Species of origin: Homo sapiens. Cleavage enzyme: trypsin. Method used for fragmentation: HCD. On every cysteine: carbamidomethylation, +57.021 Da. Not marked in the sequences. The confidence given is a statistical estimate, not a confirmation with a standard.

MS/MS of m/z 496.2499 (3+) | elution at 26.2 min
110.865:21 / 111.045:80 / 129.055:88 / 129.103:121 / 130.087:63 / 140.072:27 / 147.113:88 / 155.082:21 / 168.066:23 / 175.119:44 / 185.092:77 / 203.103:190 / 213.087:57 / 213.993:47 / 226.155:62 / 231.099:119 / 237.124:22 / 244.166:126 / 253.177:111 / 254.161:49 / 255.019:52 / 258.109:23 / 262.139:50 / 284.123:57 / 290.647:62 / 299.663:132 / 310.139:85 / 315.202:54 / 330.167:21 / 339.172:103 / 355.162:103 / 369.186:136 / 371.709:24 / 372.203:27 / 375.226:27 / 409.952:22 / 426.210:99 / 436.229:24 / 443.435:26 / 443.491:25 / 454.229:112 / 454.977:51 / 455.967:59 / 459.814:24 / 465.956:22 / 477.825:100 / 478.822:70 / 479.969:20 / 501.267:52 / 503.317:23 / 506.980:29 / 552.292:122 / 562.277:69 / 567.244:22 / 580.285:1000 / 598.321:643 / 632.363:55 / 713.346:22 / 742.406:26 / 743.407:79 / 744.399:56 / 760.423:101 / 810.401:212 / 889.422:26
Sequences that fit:
  RPDGPGPPDPGEAPK (99%)
Modified residues: none | Error: +4.5 ppm | Intensity explained: 68% | Neutral mass: 1485.728 Da | Residues whose order the peaks leave open: R1-P2, P5-G6, G11-E12
What each peak is: {"y1-18": 129.103, "y1-17": 130.087, "y1": 147.113, "int. GP": 155.082, "int. PD-28": 185.092, "int. PD": 213.087, "y2-18": 226.155, "y2": 244.166, "b2": 254.161, "int. GEA": 258.109, "int. PGE": 284.123, "b6(2+)": 290.647, "y6(2+)": 299.663, "int. PPD": 310.139, "y3": 315.202, "b7-18(2+)": 330.167, "b7(2+)": 339.172, "int. PGEA": 355.162, "b3": 369.186, "b4": 426.210, "y9(2+)": 454.229, "y5": 501.267, "a6": 552.292, "b6-18": 562.277, "int. PDPGEA": 567.244, "b6": 580.285, "y6": 598.321, "y7": 713.346, "y8": 810.401, "b9": 889.422}